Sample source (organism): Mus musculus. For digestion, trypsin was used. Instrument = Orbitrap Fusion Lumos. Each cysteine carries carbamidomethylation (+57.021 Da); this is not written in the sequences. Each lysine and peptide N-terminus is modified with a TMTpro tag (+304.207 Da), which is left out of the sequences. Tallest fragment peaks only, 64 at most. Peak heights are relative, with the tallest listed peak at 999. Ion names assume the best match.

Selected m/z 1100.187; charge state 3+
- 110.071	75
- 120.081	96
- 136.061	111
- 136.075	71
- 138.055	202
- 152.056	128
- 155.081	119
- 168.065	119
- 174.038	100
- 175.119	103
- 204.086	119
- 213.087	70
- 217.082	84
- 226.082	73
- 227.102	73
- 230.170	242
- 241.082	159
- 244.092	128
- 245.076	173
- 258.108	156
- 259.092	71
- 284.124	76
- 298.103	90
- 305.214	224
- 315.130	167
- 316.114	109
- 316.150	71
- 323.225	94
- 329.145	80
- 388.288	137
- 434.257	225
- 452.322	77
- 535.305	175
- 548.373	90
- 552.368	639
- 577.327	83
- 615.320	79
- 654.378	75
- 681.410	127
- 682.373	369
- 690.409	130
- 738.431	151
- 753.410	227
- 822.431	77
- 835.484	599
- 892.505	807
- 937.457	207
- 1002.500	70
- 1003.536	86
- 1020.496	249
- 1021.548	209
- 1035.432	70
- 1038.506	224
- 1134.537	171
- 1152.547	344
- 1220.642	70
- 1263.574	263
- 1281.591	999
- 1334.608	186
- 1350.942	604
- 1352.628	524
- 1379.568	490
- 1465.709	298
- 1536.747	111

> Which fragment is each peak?
immonium F	120.081
internal GP	155.081
internal DT	217.082
internal NE-H2O	226.082
internal NE	244.092
internal DE	245.076
internal QE	258.108
internal EGP	284.124
internal DEA-H2O	298.103
intact tag	305.214
internal NEA	315.130
internal DEA	316.114
internal SLD	316.150
internal EAQ	329.145
b1	434.257
b2	535.305
y2	552.368
a3	654.378
y3	681.410
b3	682.373
y4	738.431
b4	753.410
b5-H3PO4	822.431
y5	835.484
y6	892.505
b6-H3PO4	937.457
y7-H2O	1003.536
y7	1021.548
b6	1035.432
b7-H3PO4	1038.506
b8-H3PO4	1152.547
y9	1220.642
b9-H3PO4	1281.591
b10-H3PO4	1352.628
b9	1379.568
b11-H3PO4	1465.709
b12-H3PO4	1536.747

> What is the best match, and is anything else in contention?
  ETFAS[+79.9663]DTNEALASLDEAQEGPGETK [95%]

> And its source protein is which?
Phosphorylated adapter RNA export protein (Phax, Q9JJT9), residues 343 to 367.